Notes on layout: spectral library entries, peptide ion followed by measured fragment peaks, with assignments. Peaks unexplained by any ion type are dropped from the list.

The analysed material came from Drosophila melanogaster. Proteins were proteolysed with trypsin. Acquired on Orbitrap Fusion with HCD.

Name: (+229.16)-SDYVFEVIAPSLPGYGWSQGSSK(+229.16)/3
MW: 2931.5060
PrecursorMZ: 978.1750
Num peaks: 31
120.081 17 imm. F
136.075 5 imm. Y
155.081 4 PG internal
230.169 28 tag ion
238.118 8 APS-H2O internal
256.128 4 APS internal
277.117 12 FE internal
375.165 9 PGYG internal
376.274 25 y1+
432.227 22 b2+
463.306 11 y2+
550.338 11 y3+
595.291 22 b3+
607.359 33 y4+
666.364 4 a4+
691.845 4 y11++
694.359 68 b4+
718.392 5 y5-NH3+
735.420 18 y5+
822.449 30 y6+
841.426 38 b5+
942.473 4 a6+
970.469 100 b6+
1008.526 9 y7+
1041.542 8 a7+
1065.546 20 y8+
1069.536 69 b7+
1182.620 23 b8+
1253.654 12 b9+
1254.661 15 b9+ iso1
1382.685 42 y11+
Probability: 0.99

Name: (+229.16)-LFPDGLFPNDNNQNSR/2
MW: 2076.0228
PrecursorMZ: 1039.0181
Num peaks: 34
120.081 5 imm. F
175.118 8 y1+
230.169 98 tag ion
262.150 4 y2+
270.107 7 PDG internal
315.258 49 a1+
343.253 100 b1+
441.171 5 PNDN internal
462.326 24 a2+
490.321 53 b2+
530.259 5 PDGLF internal
555.213 5 PNDNN internal
601.267 5 y5-NH3+
618.294 6 y5+
702.400 31 b4+
715.309 8 y6-NH3+
732.336 66 y6+
759.421 12 b5+
844.511 13 a6+
847.362 5 y7+
872.506 17 b6+
944.380 4 y8-NH3+
991.577 6 a7+
1019.574 15 b7+
1041.431 7 y9-NH3+
1058.458 32 y9+
1205.526 11 y10+
1358.607 6 y12-NH3+
1359.607 7 y12-NH3+ iso1
1375.630 44 y12+
1376.633 50 y12+ iso1
1570.685 5 y14-NH3+
1587.709 16 y14+
1588.712 25 y14+ iso1
Probability: 0.99

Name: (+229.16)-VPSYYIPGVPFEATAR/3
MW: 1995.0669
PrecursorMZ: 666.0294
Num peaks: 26
136.075 80 imm. Y
155.081 56 PG internal
175.118 13 y1+
217.133 15 PF-CO internal
230.169 40 tag ion
245.128 10 PF internal
254.149 15 PGV internal
301.243 21 a1+
329.237 63 b1+
374.170 12 PFE internal
396.204 11 y7++
418.240 18 y4+
445.206 9 PFEA internal
513.322 21 b3+
547.282 12 y5+
648.390 25 a4+
658.375 8 b4-H2O+
676.385 92 b4+
694.350 17 y6+
791.402 100 y7+
811.453 25 a5+
839.448 85 b5+
947.491 12 y9+
948.494 12 y9+ iso1
952.531 18 b6+
1044.544 81 y10+
Probability: 0.99

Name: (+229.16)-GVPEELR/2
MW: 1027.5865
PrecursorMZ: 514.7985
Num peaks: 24
158.092 17 y1-NH3+
175.119 66 y1+
199.107 4 PE-CO internal
227.102 10 PE internal
230.170 29 tag ion
259.196 4 a1+
271.176 16 y2-NH3+
287.191 30 b1+
288.202 100 y2+
356.144 19 PEE internal
358.264 42 a2+
386.259 91 b2+
417.245 20 y3+
469.228 6 PEEL internal
505.794 3 precursor-H2O++
584.359 14 a4+
612.354 58 b4+
626.313 15 y5-NH3+
643.340 36 y5+
713.402 35 a5+
723.386 3 b5-H2O+
741.397 97 b5+
826.486 6 a6+
854.481 9 b6+
Probability: 0.98